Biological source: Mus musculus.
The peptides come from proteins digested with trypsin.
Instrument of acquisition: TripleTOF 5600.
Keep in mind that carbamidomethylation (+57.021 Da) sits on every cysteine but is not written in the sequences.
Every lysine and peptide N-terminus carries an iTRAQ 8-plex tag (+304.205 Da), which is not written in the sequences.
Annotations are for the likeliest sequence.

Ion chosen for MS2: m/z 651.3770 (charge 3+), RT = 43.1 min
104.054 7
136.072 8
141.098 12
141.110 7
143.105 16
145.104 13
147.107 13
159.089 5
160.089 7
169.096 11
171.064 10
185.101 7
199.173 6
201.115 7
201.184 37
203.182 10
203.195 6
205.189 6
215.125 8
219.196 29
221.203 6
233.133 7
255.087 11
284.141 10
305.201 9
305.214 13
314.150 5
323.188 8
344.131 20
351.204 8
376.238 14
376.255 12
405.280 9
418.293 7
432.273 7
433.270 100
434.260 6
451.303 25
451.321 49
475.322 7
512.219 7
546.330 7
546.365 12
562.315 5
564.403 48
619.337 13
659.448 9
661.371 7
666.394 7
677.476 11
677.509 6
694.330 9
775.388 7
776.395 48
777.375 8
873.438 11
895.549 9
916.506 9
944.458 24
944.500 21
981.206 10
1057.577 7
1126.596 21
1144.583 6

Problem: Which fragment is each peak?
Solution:
433.270	b1
451.321	y1
564.403	y2
776.395	b4
1126.596	b8-H2O
305.214	intact tag
677.476	y3
873.438	b5
405.280	a1
895.549	y5
661.371	b3
1057.577	b7
104.054	M immonium
512.219	internal-PMDPA
1144.583	b8

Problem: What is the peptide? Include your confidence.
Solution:
* QPMDPALSMLIK (near certain)

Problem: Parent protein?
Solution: ESF1 homolog (Esf1, Q3V1V3), residues 816 to 827.

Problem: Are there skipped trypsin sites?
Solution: Missed sites: 0.